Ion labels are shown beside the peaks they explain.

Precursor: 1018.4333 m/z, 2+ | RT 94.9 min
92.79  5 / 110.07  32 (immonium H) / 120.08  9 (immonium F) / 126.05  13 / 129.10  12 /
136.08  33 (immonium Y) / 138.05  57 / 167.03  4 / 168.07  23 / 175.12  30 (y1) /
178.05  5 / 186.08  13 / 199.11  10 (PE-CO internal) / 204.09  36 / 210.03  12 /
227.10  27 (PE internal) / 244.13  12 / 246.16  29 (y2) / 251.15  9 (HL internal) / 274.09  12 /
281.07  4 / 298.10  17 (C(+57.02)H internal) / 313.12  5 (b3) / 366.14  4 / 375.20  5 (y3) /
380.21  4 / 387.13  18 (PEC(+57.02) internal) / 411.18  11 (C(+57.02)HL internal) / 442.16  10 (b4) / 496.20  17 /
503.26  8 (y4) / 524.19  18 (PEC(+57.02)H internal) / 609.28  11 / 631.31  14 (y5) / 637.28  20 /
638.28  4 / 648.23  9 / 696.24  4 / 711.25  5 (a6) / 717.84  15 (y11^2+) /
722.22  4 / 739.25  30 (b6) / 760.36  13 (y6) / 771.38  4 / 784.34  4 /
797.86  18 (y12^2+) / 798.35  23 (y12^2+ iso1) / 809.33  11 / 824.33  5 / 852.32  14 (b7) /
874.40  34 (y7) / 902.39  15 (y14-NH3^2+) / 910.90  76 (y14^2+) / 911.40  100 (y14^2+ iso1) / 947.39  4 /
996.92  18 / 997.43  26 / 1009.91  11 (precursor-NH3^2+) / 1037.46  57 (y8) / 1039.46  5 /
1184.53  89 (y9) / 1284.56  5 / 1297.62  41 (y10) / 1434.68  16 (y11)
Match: (+43.01)-GDPEC(+57.02)HLFYNEQQEAR [99%]
Chemical formula: C85H122N26O31S
Theoretical neutral mass: 2034.8490 Da
Share of listed intensity explained: 70%
Backbone bonds with an ion: 14 of 15
Neutral mass: 2034.852 Da

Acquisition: The origin of the sample is Homo sapiens. The protein sample was treated with trypsin for digestion. For these spectra the fragmentation method was HCD.